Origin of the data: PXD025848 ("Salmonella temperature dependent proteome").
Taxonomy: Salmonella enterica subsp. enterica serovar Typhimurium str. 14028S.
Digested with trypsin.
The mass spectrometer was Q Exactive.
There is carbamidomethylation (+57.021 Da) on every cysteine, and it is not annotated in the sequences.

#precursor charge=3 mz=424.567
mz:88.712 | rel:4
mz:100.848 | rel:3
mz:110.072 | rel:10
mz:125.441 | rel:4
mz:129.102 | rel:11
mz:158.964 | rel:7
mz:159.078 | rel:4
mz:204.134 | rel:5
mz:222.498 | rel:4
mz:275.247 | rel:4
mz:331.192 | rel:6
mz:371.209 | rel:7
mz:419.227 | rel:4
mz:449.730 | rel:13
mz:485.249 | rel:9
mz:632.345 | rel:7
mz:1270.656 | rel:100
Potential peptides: {"YRVVNHEAVGK": "90%"}
Modified residues: none | Chemical formula: C56H90N18O16 | Matched intensity: 27% | Bonds covered: 4 of 10 | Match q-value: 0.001 | Observed mass: 1270.679 Da
Peaks accounted for: 110.07 (imm H) | 129.10 (y1-18) | 204.13 (y2) | 449.73 (b7^2) | 485.25 (b8^2) | 632.35 (b5)